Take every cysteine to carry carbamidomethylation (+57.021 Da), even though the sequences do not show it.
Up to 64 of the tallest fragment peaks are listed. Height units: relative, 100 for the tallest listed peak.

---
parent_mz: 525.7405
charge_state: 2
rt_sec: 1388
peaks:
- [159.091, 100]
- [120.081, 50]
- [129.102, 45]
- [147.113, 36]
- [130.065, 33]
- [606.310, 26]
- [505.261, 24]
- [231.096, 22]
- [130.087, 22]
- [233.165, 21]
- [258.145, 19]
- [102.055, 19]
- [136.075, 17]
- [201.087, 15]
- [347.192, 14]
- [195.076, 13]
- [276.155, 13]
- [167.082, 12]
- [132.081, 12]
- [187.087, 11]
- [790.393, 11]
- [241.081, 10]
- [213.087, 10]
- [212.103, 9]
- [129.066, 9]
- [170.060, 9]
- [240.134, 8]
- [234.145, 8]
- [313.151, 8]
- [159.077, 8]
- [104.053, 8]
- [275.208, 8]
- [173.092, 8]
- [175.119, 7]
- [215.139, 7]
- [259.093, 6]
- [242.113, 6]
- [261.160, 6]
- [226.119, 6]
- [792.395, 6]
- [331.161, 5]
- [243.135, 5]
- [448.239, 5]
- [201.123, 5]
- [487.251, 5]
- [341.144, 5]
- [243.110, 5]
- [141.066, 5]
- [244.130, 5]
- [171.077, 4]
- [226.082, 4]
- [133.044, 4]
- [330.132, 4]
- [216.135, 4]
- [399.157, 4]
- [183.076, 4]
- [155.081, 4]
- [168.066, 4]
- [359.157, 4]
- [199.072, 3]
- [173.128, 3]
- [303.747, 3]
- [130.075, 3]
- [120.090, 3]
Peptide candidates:
* EEWTGTAEK [secure]
Theoretical neutral mass: 1049.4666 Da | Cleavages seen: 7 of 8 | Precursor neutral mass: 1049.466 Da
Fragment matches: 102.06 a(1) | 129.10 y(1)-H2O | 130.09 y(1)-NH3 | 141.07 int TG-H2O | 147.11 y(1) | 155.08 int TA-H2O | 159.08 int TG | 159.09 Imm-W | 173.09 int TA | 183.08 int AE-H2O | 201.09 int AE | 231.10 a(2) | 241.08 b(2)-H2O | 244.13 y(5)-H2O²⁺ | 258.15 y(2)-H2O | 259.09 b(2) | 276.16 y(2) | 331.16 int TGTA | 347.19 y(3) | 359.16 int GTAE | 448.24 y(4) | 487.25 y(5)-H2O | 505.26 y(5) | 606.31 y(6) | 792.40 y(7)

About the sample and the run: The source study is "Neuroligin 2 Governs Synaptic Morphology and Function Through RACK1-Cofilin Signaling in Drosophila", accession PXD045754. Sampled organism(s): Drosophila melanogaster. The sample: extract: affinity pull-down. For digestion, trypsin was used. MS instrument: Q Exactive | fragmentation: HCD.